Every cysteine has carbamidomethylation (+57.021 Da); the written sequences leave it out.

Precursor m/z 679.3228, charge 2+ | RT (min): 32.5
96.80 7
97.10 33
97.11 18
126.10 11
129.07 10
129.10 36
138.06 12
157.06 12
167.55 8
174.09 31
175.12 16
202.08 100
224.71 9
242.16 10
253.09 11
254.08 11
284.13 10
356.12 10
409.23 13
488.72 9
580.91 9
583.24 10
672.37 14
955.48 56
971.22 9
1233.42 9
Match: NSSNPADTTDLSK[Label:13C(6)15N(2)]
Confidence: moderate
Observed mass: 1356.631 Da
Peak assignments: y2 = 242.16, y6 = 672.37, y9 = 955.48, b2 = 202.08, a2 = 174.09

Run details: The peptides result from digestion with trypsin. Data were collected with HCD fragmentation on Q Exactive Plus.